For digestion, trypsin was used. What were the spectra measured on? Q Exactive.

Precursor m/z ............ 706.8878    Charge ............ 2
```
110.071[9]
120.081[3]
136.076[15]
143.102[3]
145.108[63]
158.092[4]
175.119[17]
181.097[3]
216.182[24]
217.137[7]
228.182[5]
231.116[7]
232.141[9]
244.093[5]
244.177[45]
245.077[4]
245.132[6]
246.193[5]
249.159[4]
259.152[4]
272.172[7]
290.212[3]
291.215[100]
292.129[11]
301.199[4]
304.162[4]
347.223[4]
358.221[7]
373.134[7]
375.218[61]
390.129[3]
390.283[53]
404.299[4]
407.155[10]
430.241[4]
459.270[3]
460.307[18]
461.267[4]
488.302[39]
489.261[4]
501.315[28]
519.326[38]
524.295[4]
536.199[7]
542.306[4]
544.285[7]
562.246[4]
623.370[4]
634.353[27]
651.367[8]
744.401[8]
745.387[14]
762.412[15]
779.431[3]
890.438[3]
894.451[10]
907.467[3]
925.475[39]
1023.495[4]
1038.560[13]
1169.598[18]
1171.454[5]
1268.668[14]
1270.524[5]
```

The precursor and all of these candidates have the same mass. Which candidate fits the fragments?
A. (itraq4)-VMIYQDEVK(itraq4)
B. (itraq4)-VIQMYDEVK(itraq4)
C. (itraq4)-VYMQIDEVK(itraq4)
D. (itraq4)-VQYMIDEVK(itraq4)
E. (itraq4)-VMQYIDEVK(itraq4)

A, that is, (itraq4)-VMIYQDEVK(itraq4). Matched b and y ion counts: 15 for A, 9 for B, 9 for C, 9 for D and 11 for E.

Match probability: 99%
Marked peaks: imm Y = 136.076, tag ion = 145.108, a1 = 216.182, MI-CO internal = 217.137, QD internal = 244.093, b1 = 244.177, DE internal = 245.077, MI internal = 245.132, y1 = 291.215, YQ internal = 292.129, a2 = 347.223, QDE internal = 373.134, b2 = 375.218, y2 = 390.283, YQD internal = 407.155, a3 = 460.307, b3 = 488.302, y3-H2O = 501.315, y3 = 519.326, YQDE internal = 536.199, a4 = 623.370, y4 = 634.353, b4 = 651.367, y5-H2O = 744.401, y5-NH3 = 745.387, y5 = 762.412, b5 = 779.431, b6 = 894.451, y6-H2O = 907.467, y6 = 925.475, b7 = 1023.495, y7 = 1038.560, y8 = 1169.598